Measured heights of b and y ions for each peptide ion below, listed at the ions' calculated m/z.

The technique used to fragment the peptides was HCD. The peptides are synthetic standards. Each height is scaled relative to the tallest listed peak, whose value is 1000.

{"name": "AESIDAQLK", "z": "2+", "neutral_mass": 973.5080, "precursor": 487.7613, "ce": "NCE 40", "data": [[774.436, 470, "y7"], [687.404, 162, "y6"], [574.320, 721, "y5"], [459.293, 465, "y4"], [388.255, 98, "y3"], [288.119, 203, "b3"], [260.197, 504, "y2"], [230.150, 65, "y4++"], [201.087, 1000, "b2"], [147.113, 709, "y1"]]}

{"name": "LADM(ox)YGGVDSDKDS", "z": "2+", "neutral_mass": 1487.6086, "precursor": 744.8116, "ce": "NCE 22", "data": [[1375.532, 36, "y13"], [1304.495, 150, "y12"], [1268.546, 27, "b12"], [1189.468, 69, "y11"], [1140.451, 99, "b11"], [1042.432, 174, "y10"], [1025.424, 45, "b10"], [938.392, 129, "b9"], [879.369, 361, "y9"], [823.365, 221, "b8"], [822.348, 138, "y8"], [765.326, 53, "y7"], [724.297, 44, "b7"], [692.290, 1000, "b13++"], [688.270, 163, "y13++"], [667.276, 139, "b6"], [666.258, 350, "y6"], [652.751, 471, "y12++"], [634.777, 56, "b12++"], [610.254, 212, "b5"], [595.237, 49, "y11++"], [551.231, 207, "y5"], [464.199, 99, "y4"], [447.191, 203, "b4"], [349.172, 123, "y3"], [300.155, 137, "b3"], [221.077, 68, "y2"], [185.128, 181, "b2"], [106.050, 4, "y1"]]}

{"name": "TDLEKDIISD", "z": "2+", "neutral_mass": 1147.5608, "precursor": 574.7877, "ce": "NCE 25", "data": [[1047.520, 24, "y9"], [1015.531, 45, "b9"], [932.494, 200, "y8"], [928.499, 569, "b8"], [819.409, 123, "y7"], [815.415, 422, "b7"], [702.330, 73, "b6"], [690.367, 70, "y6"], [587.304, 23, "b5"], [562.272, 4, "y5"], [508.269, 89, "b9++"], [466.750, 38, "y8++"], [464.753, 29, "b8++"], [459.209, 52, "b4"], [447.245, 4, "y4"], [408.211, 19, "b7++"], [351.669, 2, "b6++"], [334.161, 54, "y3"], [330.166, 51, "b3"], [221.077, 1000, "y2"], [217.082, 232, "b2"], [134.045, 131, "y1"]]}

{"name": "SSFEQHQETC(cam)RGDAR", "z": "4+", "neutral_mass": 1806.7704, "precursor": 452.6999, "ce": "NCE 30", "data": [[743.826, 115, "y12++"], [679.305, 192, "y11++"], [615.276, 346, "y10++"], [574.253, 453, "y14+++"], [546.746, 161, "y9++"], [545.243, 1000, "y13+++"], [496.220, 388, "y12+++"], [482.717, 81, "y8++"], [453.206, 607, "y11+++"], [418.204, 100, "y4"], [418.196, 100, "y7++"], [410.520, 80, "y10+++"], [246.156, 352, "y2"], [175.119, 442, "y1"], [175.071, 158, "b2"]]}

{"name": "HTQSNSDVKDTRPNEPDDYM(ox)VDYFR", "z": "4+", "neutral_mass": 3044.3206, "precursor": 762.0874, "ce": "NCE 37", "data": [[1088.984, 82, "y17++"], [1018.949, 221, "b18++"], [1009.445, 93, "y7"], [967.423, 121, "y15++"], [936.412, 302, "y23+++"], [869.375, 98, "b8"], [846.381, 213, "y6"], [770.306, 515, "b7"], [699.346, 730, "y5"], [679.635, 163, "b18+++"], [655.279, 118, "b6"], [600.278, 748, "y4"], [568.247, 130, "b5"], [485.251, 1000, "y3"], [454.204, 65, "b4"], [367.172, 76, "b3"], [322.187, 78, "y2"], [239.114, 455, "b2"], [175.119, 361, "y1"]]}

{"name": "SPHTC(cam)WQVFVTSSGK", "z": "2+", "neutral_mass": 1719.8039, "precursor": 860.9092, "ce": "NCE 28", "data": [[1399.667, 75, "y12"], [1138.589, 78, "y10"], [952.510, 62, "y9"], [824.451, 53, "y8"], [817.393, 66, "y14++"], [768.867, 1000, "y13++"], [725.383, 78, "y7"], [479.246, 65, "y5"], [378.198, 43, "y4"], [322.151, 48, "b3"], [204.134, 41, "y2"], [147.113, 30, "y1"]]}

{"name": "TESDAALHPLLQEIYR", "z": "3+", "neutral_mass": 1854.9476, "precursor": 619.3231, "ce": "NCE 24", "data": [[1031.588, 82, "y8"], [877.957, 43, "y15++"], [813.436, 1000, "y14++"], [769.920, 84, "y13++"], [759.894, 35, "b14++"], [712.406, 91, "y12++"], [676.888, 75, "y11++"], [584.827, 36, "y9++"], [516.298, 58, "y8++"], [318.130, 40, "b3"], [231.098, 343, "b2"], [175.119, 33, "y1"]]}

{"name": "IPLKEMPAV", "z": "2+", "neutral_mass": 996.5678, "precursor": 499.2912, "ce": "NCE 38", "data": [[884.491, 197, "y8"], [880.496, 58, "b8"], [787.438, 353, "y7"], [712.406, 257, "b6"], [674.354, 417, "y6"], [581.366, 152, "b5"], [452.323, 68, "b4"], [442.749, 298, "y8++"], [417.217, 159, "y4"], [324.228, 50, "b3"], [286.176, 1000, "y3"], [211.144, 780, "b2"], [189.123, 327, "y2"], [118.086, 833, "y1"]]}